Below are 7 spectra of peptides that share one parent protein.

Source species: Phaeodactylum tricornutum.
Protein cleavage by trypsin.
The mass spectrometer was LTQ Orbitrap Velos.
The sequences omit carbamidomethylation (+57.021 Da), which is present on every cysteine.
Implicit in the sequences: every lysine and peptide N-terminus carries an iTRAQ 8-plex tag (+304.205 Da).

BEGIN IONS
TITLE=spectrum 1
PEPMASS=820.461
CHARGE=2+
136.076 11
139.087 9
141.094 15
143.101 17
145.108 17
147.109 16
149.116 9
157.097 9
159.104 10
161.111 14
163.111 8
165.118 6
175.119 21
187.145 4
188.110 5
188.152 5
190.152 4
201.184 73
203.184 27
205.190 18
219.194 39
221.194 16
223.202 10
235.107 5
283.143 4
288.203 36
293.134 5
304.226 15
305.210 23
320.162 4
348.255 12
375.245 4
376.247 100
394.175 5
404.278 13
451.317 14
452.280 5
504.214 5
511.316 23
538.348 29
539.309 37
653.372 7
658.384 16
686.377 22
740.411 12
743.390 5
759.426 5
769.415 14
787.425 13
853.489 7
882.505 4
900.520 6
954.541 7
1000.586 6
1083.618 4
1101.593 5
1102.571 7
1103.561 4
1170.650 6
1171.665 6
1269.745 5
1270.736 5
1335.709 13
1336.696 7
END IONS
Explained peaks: y1 +K = 451.317, y2 +S = 538.348, y3 +D = 653.372, y4 +S = 740.411, y5 +L = 853.489, y6 +T = 954.541, y7 +F = 1101.593, b1 +A = 376.247, b2 +Y = 539.309, b3 +F = 686.377, b4 +T = 787.425, b5 +L = 900.520, b7 +SD = 1102.571, b4-H2O = 769.415, b5-H2O = 882.505, a1 = 348.255, a2 = 511.316, a3 = 658.384, a4 = 759.426, immonium Y = 136.076, cleaved tag = 305.210
Peptide: AYFTLSDSK - very strong, 99%

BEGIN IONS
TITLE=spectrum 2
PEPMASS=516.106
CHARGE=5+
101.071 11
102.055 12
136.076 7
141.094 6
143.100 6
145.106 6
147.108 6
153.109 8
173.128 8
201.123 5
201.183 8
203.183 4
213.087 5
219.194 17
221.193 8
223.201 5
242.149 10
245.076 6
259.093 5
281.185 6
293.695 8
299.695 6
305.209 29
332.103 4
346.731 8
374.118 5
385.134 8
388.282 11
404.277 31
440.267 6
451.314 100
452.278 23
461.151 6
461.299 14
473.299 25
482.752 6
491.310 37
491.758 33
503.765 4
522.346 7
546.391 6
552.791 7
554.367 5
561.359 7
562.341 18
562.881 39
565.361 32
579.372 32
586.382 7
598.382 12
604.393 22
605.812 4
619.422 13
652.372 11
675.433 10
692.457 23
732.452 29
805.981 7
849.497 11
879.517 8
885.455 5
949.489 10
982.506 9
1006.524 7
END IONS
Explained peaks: y1 +K = 451.314, y2 +Q = 579.372, y3 +L = 692.457, y3(2+) = 346.731, y4(2+) +K = 562.881, y5(2+) +I = 619.422, y8(2+) +DEE = 805.981, y9(2+) +S = 849.497, b1 +V = 404.277, b2 +S = 491.310, b3 +L = 604.393, b4 +Q = 732.452, b5 +F = 879.517, y2-H2O = 561.359, y2-NH3 = 562.341, y3-NH3 = 675.433, y4-NH3(2+) = 554.367, b2-H2O = 473.299, b3-H2O = 586.382, int(SL-CO) = 173.128, int(SL) = 201.123, int(LQ) = 242.149, int(DE) = 245.076, int(EE) = 259.093, int(DEE) = 374.118, int(SDEE) = 461.151, int(IK) = 546.391, immonium Q = 101.071, immonium E = 102.055, cleaved tag = 305.209
Peptide: VSLQFSDEEIKLQK - very strong, 99%

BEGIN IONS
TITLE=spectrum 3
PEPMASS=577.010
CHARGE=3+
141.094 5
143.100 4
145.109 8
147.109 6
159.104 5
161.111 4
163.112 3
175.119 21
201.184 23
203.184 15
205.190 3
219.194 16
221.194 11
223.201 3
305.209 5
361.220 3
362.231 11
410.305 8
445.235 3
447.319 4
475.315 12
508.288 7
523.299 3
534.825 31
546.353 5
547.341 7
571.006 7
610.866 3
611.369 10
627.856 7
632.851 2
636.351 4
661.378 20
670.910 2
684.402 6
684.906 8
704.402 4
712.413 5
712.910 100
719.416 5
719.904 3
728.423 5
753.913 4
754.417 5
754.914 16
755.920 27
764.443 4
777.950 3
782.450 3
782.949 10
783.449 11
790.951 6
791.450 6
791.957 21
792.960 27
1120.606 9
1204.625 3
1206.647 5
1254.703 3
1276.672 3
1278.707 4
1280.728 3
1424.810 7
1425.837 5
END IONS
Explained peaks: y1 +R = 175.119, y3 +SV = 361.220, y4 +F = 508.288, y5 +Q = 636.351, y6(2+) +K = 534.825, y8 +AD = 1254.703, y8(2+) = 627.856, y9(2+) +L = 684.402, b1 +G = 362.231, b2 +L = 475.315, b3 +A = 546.353, b4 +D = 661.378, b5(2+) +K = 547.341, b6(2+) +Q = 611.369, b7(2+) +F = 684.906, b8(2+) +S = 728.423, b9(2+) +V = 777.950, b8-H2O(2+) = 719.416, b8-NH3(2+) = 719.904, a2 = 447.319, p-H2O(3+) = 571.006, cleaved tag = 305.209
Peptide: GLADKQFSVR - very strong, 99%

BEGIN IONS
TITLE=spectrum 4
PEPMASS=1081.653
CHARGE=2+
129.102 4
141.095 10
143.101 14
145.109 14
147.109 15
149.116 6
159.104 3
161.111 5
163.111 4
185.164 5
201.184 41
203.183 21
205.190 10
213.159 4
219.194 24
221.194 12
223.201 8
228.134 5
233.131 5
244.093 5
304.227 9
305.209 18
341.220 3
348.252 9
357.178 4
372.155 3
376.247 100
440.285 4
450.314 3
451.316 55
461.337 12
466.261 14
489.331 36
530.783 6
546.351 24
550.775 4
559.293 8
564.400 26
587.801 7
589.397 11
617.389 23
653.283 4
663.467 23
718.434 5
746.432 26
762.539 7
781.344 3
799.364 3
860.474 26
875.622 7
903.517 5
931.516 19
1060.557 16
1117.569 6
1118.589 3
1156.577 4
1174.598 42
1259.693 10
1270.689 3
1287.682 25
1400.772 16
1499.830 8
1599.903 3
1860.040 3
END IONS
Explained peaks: y1 +K = 451.316, y2 +I = 564.400, y3 +V = 663.467, y4 +V = 762.539, y5 +L = 875.622, b1 +A = 376.247, b2 +L = 489.331, b3 +G = 546.351, b4 +A = 617.389, b5 +E = 746.432, b6 +N = 860.474, b7 +A = 931.516, b8 +E = 1060.557, b9 +G = 1117.569, b10 +G = 1174.598, b11 +L = 1287.682, b12 +L = 1400.772, b13 +V = 1499.830, y13-NH3 = 1599.903, b10-H2O = 1156.577, a1 = 348.252, a2 = 461.337, a4 = 589.397, a5 = 718.434, a7 = 903.517, int(LV-CO) = 185.164, int(LV) = 213.159, int(GGL) = 228.134, int(EN) = 244.093, int(EGGL) = 357.178, cleaved tag = 305.209
Peptide: ALGAENAEGGLLVVIK - very strong, 99%

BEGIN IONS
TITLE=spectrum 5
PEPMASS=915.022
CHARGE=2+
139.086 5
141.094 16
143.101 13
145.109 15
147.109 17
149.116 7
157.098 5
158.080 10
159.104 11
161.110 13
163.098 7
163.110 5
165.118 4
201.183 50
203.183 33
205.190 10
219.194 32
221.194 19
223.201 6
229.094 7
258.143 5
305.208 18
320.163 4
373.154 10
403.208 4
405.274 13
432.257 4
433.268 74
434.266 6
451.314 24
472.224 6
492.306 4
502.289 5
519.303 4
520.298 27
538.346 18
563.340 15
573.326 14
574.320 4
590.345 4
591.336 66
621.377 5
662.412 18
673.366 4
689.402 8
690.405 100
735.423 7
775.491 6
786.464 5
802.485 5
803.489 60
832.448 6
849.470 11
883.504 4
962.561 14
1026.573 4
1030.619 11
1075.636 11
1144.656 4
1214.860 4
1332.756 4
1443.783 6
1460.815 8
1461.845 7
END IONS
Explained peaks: y1 +K = 451.314, y2 +S = 538.346, b1 +Q = 433.268, b2 +S = 520.298, b3 +A = 591.336, b4 +V = 690.405, b5 +I = 803.489, b7 +IN = 1030.619, b8 +N = 1144.656, y4-CH4SO = 735.423, y5-CH4SO = 849.470, y7-CH4SO = 1075.636, b2-H2O = 502.289, b3-H2O = 573.326, b5-NH3 = 786.464, a1 = 405.274, a2 = 492.306, a3 = 563.340, a4 = 662.412, a5 = 775.491, int(SAV) = 258.143, cleaved tag = 305.208
Peptide: QSAVIINNM[Oxidation]SK - very strong, 99%

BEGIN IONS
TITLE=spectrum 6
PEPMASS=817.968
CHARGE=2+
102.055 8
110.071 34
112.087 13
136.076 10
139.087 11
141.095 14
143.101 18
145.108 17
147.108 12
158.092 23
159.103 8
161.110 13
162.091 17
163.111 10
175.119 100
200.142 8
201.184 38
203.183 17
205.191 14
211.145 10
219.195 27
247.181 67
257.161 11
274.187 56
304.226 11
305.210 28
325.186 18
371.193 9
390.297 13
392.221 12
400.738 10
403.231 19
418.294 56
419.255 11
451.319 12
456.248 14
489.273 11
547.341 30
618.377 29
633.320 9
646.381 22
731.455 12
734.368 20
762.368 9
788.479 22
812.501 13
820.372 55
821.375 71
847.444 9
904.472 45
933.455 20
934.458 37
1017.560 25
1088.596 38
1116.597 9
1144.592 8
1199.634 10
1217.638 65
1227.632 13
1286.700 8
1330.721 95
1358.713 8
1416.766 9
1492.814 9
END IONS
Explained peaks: y1 +R = 175.119, y2 +V = 274.187, y3 +E = 403.231, y5 +TE = 633.320, y6 +T = 734.368, y7 +I = 847.444, y8 +G = 904.472, y9 +L = 1017.560, y10 +A = 1088.596, y11 +E = 1217.638, b1 +I = 418.294, b2 +E = 547.341, b3 +A = 618.377, b4 +L = 731.455, b5 +G = 788.479, y1-NH3 = 158.092, y2-NH3 = 257.161, y11-H2O = 1199.634, a1 = 390.297, int(EALG) = 371.193, immonium E = 102.055, immonium R-NH3 = 112.087, cleaved tag = 305.210
Peptide: IEALGITTEEVR - very strong, 99%

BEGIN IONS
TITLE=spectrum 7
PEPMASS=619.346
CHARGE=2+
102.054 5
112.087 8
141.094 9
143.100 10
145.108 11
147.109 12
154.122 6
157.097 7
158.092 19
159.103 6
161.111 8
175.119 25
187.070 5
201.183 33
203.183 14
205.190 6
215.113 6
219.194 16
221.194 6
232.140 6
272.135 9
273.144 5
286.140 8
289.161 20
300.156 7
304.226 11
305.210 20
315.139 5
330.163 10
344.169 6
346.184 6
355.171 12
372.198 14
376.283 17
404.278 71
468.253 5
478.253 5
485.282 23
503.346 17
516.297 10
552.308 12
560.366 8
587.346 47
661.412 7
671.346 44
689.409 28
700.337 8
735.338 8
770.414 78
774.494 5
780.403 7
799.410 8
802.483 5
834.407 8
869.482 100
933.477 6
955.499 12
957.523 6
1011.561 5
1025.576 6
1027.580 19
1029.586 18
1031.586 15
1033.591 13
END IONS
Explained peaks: y1 +R = 175.119, y2 +G = 232.140, y3 +G = 289.161, y7 = 735.338, y8 +V = 834.407, b1 +V = 404.278, b2 +V = 503.346, b3 +G = 560.366, b4 +E = 689.409, b5 +L = 802.483, y1-NH3 = 158.092, y2-NH3 = 215.113, y3-NH3 = 272.135, y4-CH4SO = 372.198, y5-CH4SO = 485.282, y7-CH4SO = 671.346, y8-CH4SO = 770.414, a1 = 376.283, a4 = 661.412, a5 = 774.494, p-CH4SO(2+) = 587.346, int(VGE) = 286.140, int(GEL) = 300.156, immonium E = 102.054, immonium R-NH3 = 112.087, cleaved tag = 305.210
Peptide: VVGELM[Oxidation]GGR - very strong, 99%

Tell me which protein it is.
ABC transporter domain-containing protein (PHATRDRAFT_27838, B7G0T6).

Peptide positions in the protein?
QSAVIINNMSK (249-259), GLADKQFSVR (306-315), ALGAENAEGGLLVVIK (328-343), IEALGITTEEVR (497-508), AYFTLSDSK (625-633), VSLQFSDEEIKLQK (761-774), VVGELMGGR (795-803).

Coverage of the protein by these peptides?
Sequence coverage is 8% (81 of 1040 residues).